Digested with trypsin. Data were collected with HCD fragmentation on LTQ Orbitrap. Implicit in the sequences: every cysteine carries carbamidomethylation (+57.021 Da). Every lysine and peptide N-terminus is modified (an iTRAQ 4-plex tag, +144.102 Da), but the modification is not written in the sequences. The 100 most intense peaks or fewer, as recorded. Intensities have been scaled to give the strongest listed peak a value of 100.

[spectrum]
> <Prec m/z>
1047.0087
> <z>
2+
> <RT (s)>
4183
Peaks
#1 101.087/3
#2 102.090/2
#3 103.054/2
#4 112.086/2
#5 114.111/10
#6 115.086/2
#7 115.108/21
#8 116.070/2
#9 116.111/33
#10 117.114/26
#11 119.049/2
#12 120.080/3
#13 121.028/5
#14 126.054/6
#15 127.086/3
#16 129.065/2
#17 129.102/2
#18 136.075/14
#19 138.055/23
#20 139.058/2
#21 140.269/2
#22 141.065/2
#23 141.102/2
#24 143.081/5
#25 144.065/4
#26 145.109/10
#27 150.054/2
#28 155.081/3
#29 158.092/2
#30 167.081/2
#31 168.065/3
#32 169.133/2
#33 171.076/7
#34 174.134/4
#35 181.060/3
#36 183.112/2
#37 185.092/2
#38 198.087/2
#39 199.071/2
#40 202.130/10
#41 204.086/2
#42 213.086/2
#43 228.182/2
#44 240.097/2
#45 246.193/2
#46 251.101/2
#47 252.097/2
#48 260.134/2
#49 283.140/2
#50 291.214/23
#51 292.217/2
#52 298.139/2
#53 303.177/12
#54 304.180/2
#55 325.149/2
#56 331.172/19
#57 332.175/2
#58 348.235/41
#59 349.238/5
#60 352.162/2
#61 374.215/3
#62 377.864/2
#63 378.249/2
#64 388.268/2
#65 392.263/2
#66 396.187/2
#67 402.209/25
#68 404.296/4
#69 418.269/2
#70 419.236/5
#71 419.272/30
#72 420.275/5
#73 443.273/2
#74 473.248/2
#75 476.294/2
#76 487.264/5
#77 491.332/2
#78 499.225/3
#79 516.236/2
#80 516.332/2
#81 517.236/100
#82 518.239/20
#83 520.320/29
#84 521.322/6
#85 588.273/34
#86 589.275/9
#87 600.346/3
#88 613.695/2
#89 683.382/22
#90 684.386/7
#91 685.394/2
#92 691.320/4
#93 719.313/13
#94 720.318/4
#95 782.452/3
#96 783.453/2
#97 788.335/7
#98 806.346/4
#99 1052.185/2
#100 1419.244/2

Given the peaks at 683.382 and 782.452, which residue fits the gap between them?
The step is 99.070; valine (V) has residue mass 99.068 and matches it.

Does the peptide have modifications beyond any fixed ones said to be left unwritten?
The answer is no.

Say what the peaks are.
ion	m/z
y1	291.214
y2	348.235
y3	419.272
y4	520.320
y5	683.382
y6	782.452
b1	202.130
b2	331.172
b3	402.209
b4	517.236
b5	588.273
b6	719.313
b7	806.346
b4-H2O	499.225
b7-H2O	788.335
a1	174.134
a2	303.177
a3	374.215
a6	691.320
internal AG	129.065
Y immonium	136.075
tag ion	145.109
tag reporter	114.111
tag reporter	115.108
tag reporter	116.111
tag reporter	117.114
y1 13C	292.217
a2 13C	304.180
b2 13C	332.175
y2 13C	349.238
y3 13C	420.275
b4 13C	518.239
y4 13C	521.322
b5 13C	589.275
y5 13C	684.386
y5 13C2	685.394
b6 13C	720.318
y6 13C	783.453

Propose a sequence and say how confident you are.
1) GEADAMSLDGGYVYTAGK (confidence 0.99)